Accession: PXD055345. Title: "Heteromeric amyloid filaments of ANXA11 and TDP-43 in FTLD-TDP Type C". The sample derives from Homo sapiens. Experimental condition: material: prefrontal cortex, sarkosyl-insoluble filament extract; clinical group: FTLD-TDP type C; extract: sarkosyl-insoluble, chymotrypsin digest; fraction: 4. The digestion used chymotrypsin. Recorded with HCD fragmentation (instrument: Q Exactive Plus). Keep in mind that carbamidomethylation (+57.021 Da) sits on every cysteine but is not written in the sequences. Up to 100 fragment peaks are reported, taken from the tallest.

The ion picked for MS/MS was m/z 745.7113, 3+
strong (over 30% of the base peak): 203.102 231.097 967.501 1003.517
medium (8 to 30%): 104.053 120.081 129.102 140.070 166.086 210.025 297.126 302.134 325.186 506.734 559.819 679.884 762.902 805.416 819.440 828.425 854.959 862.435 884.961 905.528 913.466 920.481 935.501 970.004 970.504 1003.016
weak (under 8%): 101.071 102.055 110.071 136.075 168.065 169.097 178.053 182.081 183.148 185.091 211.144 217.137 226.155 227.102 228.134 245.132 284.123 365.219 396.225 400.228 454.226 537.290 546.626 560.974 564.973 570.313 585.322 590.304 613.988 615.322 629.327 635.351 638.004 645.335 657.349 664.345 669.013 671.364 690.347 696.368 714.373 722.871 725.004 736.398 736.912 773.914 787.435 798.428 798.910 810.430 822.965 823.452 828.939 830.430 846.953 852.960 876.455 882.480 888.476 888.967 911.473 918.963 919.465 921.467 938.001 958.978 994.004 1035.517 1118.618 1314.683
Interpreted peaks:
101.071: imm(Q)
102.055: imm(E)
104.053: imm(M)
120.081: imm(F)
166.086: y1
169.097: internal AP
183.148: internal PL-CO
203.102: a2
211.144: internal PL
217.137: internal IM-CO
226.155: internal PK
228.134: internal LN
231.097: b2
245.132: internal IM
284.123: b3-H2O
297.126: y2
302.134: b3
325.186: internal PLN
396.225: internal APLN
645.335: y16 3+
669.013: y17 3+
798.910: b14 2+
805.416: y13 2+
830.430: y14-CH4SO 2+
862.435: y14 2+
913.466: b16 2+
935.501: y16-CH4SO 2+
958.978: y16-NH3 2+
967.501: y16 2+
970.004: b17 2+
970.504: b17 2+ 13C
994.004: y17-H2O 2+
1003.016: y17 2+
1003.517: y17 2+ 13C
1035.517: b18 2+
Ranked matches:
#1 TEAPLNPKANREKM(ox)TQIMF (0.99)
Mods: oxidation on M14
Mass error: -3.0 ppm
Bonds covered: 8 of 18
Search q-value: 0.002
Measured neutral mass: 2234.112 Da